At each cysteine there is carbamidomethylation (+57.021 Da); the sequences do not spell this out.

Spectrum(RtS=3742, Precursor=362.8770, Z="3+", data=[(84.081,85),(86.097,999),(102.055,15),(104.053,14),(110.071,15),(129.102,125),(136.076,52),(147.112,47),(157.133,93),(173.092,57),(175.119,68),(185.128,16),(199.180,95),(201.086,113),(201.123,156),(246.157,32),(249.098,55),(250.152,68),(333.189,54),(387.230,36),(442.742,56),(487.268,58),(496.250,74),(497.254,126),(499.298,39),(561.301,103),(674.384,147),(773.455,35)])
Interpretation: LAEVLEERK
Reliability: 0.99
Calculated monoisotopic mass: 1085.6081 Da | Intensity explained: 70% | Bonds covered: 6 of 8 | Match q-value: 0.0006 | From protein: Phosphoribosyl-ATP pyrophosphatase (hisE, Q88D14) | Position in protein: 8-16 | Organism: Pseudomonas putida
Matched peaks: 86.097: imm. L/I, 674.384: y(5), 129.102: y(1)-H2O, 201.086: internal AE, 561.301: y(4), 157.133: a(2), 84.081: imm. K-NH3, 487.268: y(8)²⁺, 173.092: internal AE-CO, 442.742: y(7)-H2O²⁺, 147.112: y(1), 387.230: y(6)²⁺, 773.455: y(6), 185.128: b(2), 102.055: imm. E

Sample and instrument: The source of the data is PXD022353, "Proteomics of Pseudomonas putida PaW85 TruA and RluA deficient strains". The sample analysed here came from Pseudomonas putida KT2440. Recorded for this sample: strain: PaW85 (KT2440 isogenic); material: whole cells; genotype: rluA deletion; medium: M9 glucose + casamino acids; time: mid-log phase. Protein digestion was performed with trypsin. Instrument | LTQ Orbitrap XL.